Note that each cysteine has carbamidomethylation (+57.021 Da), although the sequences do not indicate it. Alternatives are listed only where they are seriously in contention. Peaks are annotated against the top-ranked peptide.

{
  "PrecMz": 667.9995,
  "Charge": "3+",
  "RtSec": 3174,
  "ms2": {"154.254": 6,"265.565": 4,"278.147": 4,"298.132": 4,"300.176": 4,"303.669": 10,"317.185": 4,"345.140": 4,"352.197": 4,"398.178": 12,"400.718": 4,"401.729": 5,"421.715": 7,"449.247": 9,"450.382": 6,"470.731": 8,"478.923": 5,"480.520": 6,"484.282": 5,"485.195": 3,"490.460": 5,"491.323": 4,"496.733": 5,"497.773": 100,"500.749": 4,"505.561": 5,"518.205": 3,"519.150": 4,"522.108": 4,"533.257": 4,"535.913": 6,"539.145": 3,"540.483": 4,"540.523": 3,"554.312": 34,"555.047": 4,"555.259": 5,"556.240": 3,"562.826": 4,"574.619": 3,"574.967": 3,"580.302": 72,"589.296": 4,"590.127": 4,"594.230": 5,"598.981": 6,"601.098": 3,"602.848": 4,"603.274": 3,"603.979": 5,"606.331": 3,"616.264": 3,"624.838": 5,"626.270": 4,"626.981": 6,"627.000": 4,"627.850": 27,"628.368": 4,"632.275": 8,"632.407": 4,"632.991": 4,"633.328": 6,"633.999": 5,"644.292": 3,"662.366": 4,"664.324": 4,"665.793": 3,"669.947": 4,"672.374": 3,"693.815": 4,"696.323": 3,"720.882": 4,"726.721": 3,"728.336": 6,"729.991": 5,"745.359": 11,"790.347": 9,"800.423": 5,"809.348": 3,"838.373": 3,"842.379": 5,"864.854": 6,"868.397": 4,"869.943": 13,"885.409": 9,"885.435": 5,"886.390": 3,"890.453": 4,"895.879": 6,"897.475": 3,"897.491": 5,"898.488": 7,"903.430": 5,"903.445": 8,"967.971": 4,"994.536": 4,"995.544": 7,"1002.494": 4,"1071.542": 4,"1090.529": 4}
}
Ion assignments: 554.312: y10++, 303.669: y5++, 496.733: b8++, 800.423: y7, 400.718: y7++, 589.296: y5-NH3, 720.882: y13++, 352.197: y6++, 838.373: b6, 606.331: y5
Proposed peptide: FREEFEGPPLPPERSSK, probability 0.85
Calculated monoisotopic mass: 2000.9956 Da
Explained intensity: 11%
Backbone bonds with an ion: 7 of 16
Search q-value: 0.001
From protein: BEN domain-containing protein 3 (BEND3, Q5T5X7)
Position in protein: 680-696
Observed mass: 2000.977 Da
Residues the ladder does not order: F1-E4, F5-E6, P9-L10, E13-K17

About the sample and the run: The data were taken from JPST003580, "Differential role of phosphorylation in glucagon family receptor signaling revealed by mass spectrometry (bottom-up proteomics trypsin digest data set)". Derived from Homo sapiens. The digesting enzyme was trypsin.